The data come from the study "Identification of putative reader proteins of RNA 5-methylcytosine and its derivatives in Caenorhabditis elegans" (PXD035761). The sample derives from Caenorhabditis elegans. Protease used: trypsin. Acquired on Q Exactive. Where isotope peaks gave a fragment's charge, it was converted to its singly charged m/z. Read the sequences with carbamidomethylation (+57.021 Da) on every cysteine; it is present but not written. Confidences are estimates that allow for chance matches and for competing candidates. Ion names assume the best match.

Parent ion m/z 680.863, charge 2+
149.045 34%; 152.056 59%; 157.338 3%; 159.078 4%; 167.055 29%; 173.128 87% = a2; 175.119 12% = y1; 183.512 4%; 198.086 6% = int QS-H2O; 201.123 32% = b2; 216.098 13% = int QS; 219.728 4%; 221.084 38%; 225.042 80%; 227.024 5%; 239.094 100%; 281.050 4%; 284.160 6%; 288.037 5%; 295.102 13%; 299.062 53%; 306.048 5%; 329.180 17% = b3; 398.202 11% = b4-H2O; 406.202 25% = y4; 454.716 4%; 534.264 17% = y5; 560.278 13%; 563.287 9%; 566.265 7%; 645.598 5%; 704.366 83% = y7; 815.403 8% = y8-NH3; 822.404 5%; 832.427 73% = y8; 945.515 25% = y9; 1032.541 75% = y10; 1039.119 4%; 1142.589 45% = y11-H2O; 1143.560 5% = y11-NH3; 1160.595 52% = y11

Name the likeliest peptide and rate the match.
TVQSLQGLQGSSR - firm